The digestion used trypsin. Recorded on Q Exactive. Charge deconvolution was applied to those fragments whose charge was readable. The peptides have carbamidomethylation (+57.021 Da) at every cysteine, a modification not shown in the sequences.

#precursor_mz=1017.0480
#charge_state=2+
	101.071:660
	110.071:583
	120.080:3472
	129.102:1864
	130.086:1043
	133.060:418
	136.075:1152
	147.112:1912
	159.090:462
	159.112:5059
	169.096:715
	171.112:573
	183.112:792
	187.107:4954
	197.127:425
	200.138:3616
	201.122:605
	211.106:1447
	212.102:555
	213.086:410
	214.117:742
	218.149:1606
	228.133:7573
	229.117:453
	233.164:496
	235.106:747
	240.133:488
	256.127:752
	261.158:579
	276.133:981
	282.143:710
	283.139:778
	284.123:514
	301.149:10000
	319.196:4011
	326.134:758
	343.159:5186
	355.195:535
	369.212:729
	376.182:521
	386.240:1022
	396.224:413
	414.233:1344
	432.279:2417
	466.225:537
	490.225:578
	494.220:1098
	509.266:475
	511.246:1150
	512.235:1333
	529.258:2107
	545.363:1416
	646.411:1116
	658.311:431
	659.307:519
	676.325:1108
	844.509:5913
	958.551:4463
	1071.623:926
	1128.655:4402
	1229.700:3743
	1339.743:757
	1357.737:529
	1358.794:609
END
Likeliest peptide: SVNLDFQTGLNPTTLLTAK [50%] / SVNLDFQTGINPTTLLTAK [50%]
These differ only by I and L, which have the same mass.
Precursor neutral mass: 2032.081 Da
Labelled peaks under the best match: imm. Q at 101.071 | imm. F at 120.080 | y1-H2O at 129.102 | y1-NH3 at 130.086 | y1 at 147.112 | a2 at 159.112 | b2-H2O at 169.096 | int. GL at 171.112 | b2 at 187.107 | y2-H2O at 200.138 | y2-NH3 at 201.122 | int. NP at 212.102 | int. VN at 214.117 | y2 at 218.149 | int. NL at 228.133 | int. LD at 229.117 | int. FQ at 276.133 | b3-H2O at 283.139 | b3-NH3 at 284.123 | b3 at 301.149 | y3 at 319.196 | int. NLD at 343.159 | int. LDF at 376.182 | a4 at 386.240 | b4-H2O at 396.224 | b4 at 414.233 | y4 at 432.279 | int. NLDF at 490.225 | b5-H2O at 511.246 | b5-NH3 at 512.235 | b5 at 529.258 | y5 at 545.363 | y6 at 646.411 | b6-H2O at 658.311 | b6 at 676.325 | y8 at 844.509 | y9 at 958.551 | y11 at 1128.655 | y12 at 1229.700 | y13-H2O at 1339.743